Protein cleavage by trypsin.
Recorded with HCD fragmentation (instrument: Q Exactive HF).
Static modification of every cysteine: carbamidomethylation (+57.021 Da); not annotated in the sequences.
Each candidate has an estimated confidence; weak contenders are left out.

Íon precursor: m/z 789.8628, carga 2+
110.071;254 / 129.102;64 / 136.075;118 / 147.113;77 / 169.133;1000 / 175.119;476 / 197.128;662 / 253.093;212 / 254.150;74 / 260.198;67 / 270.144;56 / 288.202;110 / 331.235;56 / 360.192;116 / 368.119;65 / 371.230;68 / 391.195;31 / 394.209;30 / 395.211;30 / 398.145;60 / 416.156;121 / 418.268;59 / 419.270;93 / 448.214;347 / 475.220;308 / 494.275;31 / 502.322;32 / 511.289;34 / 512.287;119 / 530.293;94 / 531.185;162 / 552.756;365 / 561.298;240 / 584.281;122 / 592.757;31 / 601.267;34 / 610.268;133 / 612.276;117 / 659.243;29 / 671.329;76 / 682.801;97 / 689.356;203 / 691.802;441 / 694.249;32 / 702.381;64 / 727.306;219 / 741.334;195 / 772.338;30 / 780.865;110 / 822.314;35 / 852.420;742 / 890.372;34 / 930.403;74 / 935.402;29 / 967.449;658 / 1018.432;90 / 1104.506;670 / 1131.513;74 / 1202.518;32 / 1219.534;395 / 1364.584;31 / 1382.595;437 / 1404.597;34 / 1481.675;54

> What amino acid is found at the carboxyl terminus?
Residue: arginine (R).

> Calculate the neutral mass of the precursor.
1577.711 Da, found by subtracting 1.00728 from the m/z and multiplying the difference by 2.

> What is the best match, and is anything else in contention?
PVYDHDYQIGTDR (99%)

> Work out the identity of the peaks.
y1 at 175.119, y3 at 391.195, y4 at 448.214, y5 at 561.298, y6 at 689.356, y7 at 852.420, y8 at 967.449, y9 at 1104.506, y9++ at 552.756, y10 at 1219.534, y10++ at 610.268, y11 at 1382.595, y11++ at 691.802, y12 at 1481.675, y12++ at 741.334, b2 at 197.128, b3 at 360.192, b4 at 475.220, b5 at 612.276, b6 at 727.306, b7 at 890.372, b8 at 1018.432, b9 at 1131.513, b12 at 1404.597, y10-NH3 at 1202.518, y10-H2O++ at 601.267, y11-H2O at 1364.584, y11-H2O++ at 682.801, a2 at 169.133, a5 at 584.281, parent-H2O++ at 780.865, internal DH at 253.093, internal DHD at 368.119, internal YDH at 416.156, internal YDHD at 531.185, immonium H at 110.071, immonium Y at 136.075

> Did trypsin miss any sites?
Missed cleavages: none.

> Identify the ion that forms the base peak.
m/z 169.133 = a2; the first 2 residues (PV), charge 1+, minus CO.

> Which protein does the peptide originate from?
Protein Obscurin (Obsc, A8DYP0), residues 3446 to 3458.